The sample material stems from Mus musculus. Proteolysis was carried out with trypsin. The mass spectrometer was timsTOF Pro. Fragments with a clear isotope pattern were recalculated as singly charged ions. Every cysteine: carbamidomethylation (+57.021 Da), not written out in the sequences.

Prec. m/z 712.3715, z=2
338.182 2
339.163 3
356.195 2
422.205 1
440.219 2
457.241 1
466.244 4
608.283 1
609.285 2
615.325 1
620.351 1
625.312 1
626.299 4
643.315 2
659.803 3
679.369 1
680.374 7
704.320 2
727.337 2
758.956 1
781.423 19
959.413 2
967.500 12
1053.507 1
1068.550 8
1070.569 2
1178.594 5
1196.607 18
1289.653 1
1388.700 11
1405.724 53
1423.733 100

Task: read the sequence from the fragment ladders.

Precursor record: m/z 712.3715 | charge 2+ | neutral mass 1422.728 Da.

y-ion series, C-terminus onward, starting at 19.018 (water plus a proton):
y2 338.182: +319.164 = a mass that would fit R + Y
y3 466.244: +128.062 = Q
y ion 680.374: +214.130 = a mass that would fit L/I + T
y ion 781.423: +101.049 = T
y ion 967.500: +186.077 = W
y ion 1068.550: +101.050 = T
y ion 1196.607: +128.057 = Q
Step from the last y ion to MH+: 227.13 = a mass that would fit A + R, or L/I + N, or Q + V

b ions: N-terminus first, starting mass one proton (1.007):
b ion 356.195: +355.188 = an unresolved gap
b ion 457.241: +101.046 = T
b ion 643.315: +186.074 = W

Reading, N- to C-terminus: <gap 227.13>QTWT<gap 214.130>Q<gap 319.164> (unresolved stretches are given as masses).

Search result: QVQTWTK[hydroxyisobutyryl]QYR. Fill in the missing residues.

QV weighs 227.127, for the gap of 227.13.
K[hydroxyisobutyryl] weighs 214.132, for the gap of 214.130.
YR weighs 319.164, for the gap of 319.164.
Total: 1422.726 Da calculated, 1422.728 Da from the precursor.

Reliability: 90%
Ions assigned: 338.182: y2+ | 339.163: b3-NH3+ | 356.195: b3+ | 440.219: b4-NH3+ | 457.241: b4+ | 466.244: y3+ | 615.325: a5+ | 625.312: b9++ | 626.299: b5-NH3+ | 643.315: b5+ | 680.374: y4+ | 727.337: b6-NH3+ | 781.423: y5+ | 967.500: y6+ | 1068.550: y7+ | 1178.594: y8-H2O+ | 1196.607: y8+ | 1423.733: p+